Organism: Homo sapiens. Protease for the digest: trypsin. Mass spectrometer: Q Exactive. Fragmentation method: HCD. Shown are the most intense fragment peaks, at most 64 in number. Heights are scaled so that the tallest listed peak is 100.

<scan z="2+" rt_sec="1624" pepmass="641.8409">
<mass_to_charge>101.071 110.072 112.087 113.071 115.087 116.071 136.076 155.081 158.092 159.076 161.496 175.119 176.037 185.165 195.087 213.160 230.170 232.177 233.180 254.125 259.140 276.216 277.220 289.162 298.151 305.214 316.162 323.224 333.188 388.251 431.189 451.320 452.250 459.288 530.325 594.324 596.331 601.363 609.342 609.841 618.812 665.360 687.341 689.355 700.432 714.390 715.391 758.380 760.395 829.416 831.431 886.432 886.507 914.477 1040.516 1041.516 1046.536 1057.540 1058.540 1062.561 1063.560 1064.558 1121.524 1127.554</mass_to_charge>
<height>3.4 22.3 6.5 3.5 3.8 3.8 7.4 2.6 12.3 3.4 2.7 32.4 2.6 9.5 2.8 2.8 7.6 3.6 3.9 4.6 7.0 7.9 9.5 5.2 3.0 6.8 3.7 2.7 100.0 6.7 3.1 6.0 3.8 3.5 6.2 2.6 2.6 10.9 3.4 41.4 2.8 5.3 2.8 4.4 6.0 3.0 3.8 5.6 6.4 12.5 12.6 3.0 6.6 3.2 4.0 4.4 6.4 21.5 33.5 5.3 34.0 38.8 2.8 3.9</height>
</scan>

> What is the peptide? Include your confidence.
(tmtpro)-M(ox)AAAVADGTR - firm, 99%

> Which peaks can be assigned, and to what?
112.087 Imm-R-NH3, 158.092 y1-NH3, 175.119 y1, 259.140 y2-NH3, 305.214 cleaved tag, 316.162 y3-NH3, 333.188 y3, 431.189 y4-NH3, 452.250 b1, 459.288 b2-CH4SO, 530.325 b3-CH4SO, 594.324 b3, 601.363 b4-CH4SO, 609.841 precursor-CH4SO++, 665.360 b4, 689.355 y7, 700.432 b5-CH4SO, 760.395 y8, 831.431 y9